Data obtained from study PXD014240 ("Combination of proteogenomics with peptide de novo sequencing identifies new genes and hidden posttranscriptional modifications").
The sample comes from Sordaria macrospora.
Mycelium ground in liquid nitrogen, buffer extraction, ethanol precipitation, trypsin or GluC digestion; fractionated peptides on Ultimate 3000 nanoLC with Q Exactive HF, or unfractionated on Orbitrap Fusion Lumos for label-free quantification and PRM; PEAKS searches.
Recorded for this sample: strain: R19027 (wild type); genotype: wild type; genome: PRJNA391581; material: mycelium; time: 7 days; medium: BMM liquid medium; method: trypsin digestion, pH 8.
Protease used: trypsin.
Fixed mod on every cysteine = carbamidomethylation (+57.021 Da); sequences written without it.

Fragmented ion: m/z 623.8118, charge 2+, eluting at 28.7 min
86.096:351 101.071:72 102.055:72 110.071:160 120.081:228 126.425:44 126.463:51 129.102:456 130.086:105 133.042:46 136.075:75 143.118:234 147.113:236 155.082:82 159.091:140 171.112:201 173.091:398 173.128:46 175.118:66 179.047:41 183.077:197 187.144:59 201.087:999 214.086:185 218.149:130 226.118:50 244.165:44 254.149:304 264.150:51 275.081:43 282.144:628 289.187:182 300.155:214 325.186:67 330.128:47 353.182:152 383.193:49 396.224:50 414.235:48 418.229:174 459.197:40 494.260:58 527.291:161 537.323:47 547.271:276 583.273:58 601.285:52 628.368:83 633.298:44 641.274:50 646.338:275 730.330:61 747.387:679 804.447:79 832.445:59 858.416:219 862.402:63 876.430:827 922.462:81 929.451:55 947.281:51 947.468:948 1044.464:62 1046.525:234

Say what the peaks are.
y1 +K 147.113 | y2 +A 218.149 | y3 +A 289.187 | y4 +E 418.229 | y5 +E 547.271 | y6 +V 646.338 | y7 +T 747.387 | y8 +E 876.430 | y9 +A 947.468 | y10 +V 1046.525 | b2 +EA 201.087 | b3 +V 300.155 | b6 +AET 601.285 | y1-18 129.102 | y1-17 130.086 | y8-18 858.416 | y9-18 929.451 | b2-18 183.077 | b3-18 282.144 | b4-18 353.182 | b6-18 583.273 | a1 102.055 | a2 173.091 | internal AV-28 143.118 | internal AV 171.112 | internal EEA 330.128

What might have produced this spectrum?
{"EAVAETVEEAAK": 0.99}

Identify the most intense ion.
The signal at m/z 201.087 is annotated b2: the first 2 residues (EA), charge 1+.

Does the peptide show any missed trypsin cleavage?
Zero.

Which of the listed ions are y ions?
y1, y2, y3, y4, y5, y6, y7, y8, y9 and y10.

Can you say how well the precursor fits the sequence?
Referenced to the computed m/z of 623.8117, the error is +0.1 ppm.